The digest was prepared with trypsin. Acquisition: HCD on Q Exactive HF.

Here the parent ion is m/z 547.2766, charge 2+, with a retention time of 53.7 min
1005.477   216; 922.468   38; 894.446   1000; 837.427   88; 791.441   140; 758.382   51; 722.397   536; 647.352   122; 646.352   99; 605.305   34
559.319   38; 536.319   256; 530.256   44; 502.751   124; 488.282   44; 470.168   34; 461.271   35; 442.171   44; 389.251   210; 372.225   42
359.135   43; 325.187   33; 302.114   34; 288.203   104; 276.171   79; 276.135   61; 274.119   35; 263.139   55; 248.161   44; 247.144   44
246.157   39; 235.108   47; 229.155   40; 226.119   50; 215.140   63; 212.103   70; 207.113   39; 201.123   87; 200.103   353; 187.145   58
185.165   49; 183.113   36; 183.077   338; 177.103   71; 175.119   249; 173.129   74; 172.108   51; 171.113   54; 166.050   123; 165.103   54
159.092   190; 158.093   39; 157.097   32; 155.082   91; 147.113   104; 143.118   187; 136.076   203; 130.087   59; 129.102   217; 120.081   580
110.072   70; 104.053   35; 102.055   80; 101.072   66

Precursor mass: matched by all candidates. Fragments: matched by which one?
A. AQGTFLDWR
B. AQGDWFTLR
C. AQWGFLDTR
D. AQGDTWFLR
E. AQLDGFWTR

B - AQGDWFTLR. Matched fragment ions of the b and y series: 4 for A, 8 for B, 4 for C, 6 for D and 4 for E.

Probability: 99%
Peak annotations: 101.072 = immonium Q; 120.081 = immonium F; 158.093 = y1-NH3+; 159.092 = immonium W; 172.108 = a2+; 175.119 = y1+; 183.077 = b2-NH3+; 187.145 = int. TL-CO; 200.103 = b2+; 215.140 = int. TL; 274.119 = int. DW-CO; 288.203 = y2+; 302.114 = int. DW; 359.135 = int. GDW; 372.225 = y3-NH3+; 389.251 = y3+; 502.751 = y8-H2O++; 536.319 = y4+; 722.397 = y5+; 837.427 = y6+; 894.446 = y7+; 1005.477 = y8-NH3+